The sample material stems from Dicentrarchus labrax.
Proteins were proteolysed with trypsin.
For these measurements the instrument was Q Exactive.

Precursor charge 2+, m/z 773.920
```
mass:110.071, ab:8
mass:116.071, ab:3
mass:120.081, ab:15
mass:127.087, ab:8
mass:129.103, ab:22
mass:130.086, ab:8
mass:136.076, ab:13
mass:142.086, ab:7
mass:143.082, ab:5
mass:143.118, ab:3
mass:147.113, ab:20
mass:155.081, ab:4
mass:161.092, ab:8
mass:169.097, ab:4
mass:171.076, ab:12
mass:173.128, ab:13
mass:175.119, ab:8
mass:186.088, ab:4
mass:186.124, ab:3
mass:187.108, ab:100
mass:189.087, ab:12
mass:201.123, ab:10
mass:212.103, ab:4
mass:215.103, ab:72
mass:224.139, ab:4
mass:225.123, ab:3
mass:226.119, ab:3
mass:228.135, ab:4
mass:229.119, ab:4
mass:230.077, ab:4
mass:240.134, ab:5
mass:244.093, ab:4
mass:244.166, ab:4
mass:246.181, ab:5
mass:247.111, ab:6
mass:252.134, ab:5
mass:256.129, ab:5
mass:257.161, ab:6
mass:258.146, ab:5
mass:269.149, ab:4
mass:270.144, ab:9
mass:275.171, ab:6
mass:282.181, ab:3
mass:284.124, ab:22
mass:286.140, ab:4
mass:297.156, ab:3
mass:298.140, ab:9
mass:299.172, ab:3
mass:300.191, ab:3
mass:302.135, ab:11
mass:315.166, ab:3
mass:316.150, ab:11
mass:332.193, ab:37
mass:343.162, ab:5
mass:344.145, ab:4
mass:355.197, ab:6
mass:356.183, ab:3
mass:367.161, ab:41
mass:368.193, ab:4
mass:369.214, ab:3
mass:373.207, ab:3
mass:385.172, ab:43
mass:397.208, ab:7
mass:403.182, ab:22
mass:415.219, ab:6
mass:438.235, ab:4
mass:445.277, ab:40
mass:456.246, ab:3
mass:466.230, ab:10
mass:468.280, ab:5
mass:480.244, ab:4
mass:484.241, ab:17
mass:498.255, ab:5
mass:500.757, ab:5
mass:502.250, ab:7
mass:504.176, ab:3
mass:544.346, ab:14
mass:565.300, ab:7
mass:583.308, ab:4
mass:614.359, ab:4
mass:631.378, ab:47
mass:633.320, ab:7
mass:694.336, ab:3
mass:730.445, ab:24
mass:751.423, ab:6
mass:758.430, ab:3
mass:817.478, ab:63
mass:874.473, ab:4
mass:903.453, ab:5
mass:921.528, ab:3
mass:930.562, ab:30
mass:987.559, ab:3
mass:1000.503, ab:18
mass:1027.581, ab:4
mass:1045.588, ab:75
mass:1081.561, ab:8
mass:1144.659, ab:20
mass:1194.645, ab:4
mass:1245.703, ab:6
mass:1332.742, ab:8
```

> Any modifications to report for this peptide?
No, there is none to report.

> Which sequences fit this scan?
DVSTVDLSVSVLGQK
Confidence: 99%

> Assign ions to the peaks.
y_1 147.113
y_2 275.171
y_3 332.193
y_4 445.277
y_5 544.346
y_6 631.378
y_7 730.445
y_8 817.478
y_9 930.562
y_10 1045.588
y_11 1144.659
y_12 1245.703
y_13 1332.742
b_2 215.103
b_3 302.135
b_4 403.182
b_5 502.250
y_1-18 129.103
y_1-17 130.086
y_2-18 257.161
y_2-17 258.146
y_3-17 315.166
y_10-18 1027.581
b_3-18 284.124
b_4-18 385.172
b_5-18 484.241
a_2 187.108
int. ST-28 161.092
int. ST-18 171.076
int. TV-28 173.128
int. GQ 186.088
int. ST 189.087
int. TV 201.123
int. DL 229.119
int. LSV-18 282.181
int. TVD-18 298.140
int. LGQ 299.172
int. LSV 300.191
int. TVD 316.150
int. SVSV 373.207
int. VDLS 415.219